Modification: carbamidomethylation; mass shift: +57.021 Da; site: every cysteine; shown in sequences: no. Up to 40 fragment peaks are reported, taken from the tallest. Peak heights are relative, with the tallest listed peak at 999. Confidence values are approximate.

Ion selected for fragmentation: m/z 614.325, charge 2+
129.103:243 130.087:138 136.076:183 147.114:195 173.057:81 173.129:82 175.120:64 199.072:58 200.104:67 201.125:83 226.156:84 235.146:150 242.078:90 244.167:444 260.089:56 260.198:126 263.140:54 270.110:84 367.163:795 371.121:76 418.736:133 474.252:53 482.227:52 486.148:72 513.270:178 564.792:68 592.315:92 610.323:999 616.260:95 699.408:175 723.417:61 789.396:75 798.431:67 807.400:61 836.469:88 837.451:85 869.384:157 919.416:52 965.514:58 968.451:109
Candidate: VYEHGGPEVLK
Estimated probability: 0.99
Could also be: n/a
Elemental formula: C56H86N14O17 | Theoretical neutral mass: 1226.6295 Da | Share of listed intensity explained: 33% | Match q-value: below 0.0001 | Order not shown by the fragments: G5-E8
Fragment matches:
129.103 243 y1-H2O
130.087 138 y1-NH3
136.076 183 immonium Y
147.114 195 y1
173.057 81 none
173.129 82 none
175.120 64 none
199.072 58 none
200.104 67 none
201.125 83 none
226.156 84 none
235.146 150 a2
242.078 90 none
244.167 444 none
260.089 56 none
260.198 126 y2
263.140 54 b2
270.110 84 none
367.163 795 none
371.121 76 none
418.736 133 y8 2+
474.252 53 y9-H2O 2+
482.227 52 none
486.148 72 none
513.270 178 none
564.792 68 y10 2+
592.315 92 none
610.323 999 none
616.260 95 none
699.408 175 y7
723.417 61 none
789.396 75 none
798.431 67 none
807.400 61 none
836.469 88 y8
837.451 85 none
869.384 157 b8
919.416 52 none
965.514 58 y9
968.451 109 b9

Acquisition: Material from Arabidopsis thaliana was analysed. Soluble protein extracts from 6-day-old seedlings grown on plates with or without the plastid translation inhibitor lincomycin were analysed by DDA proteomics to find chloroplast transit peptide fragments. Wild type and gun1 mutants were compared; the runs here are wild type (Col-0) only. Digested with trypsin. Measured on Q Exactive.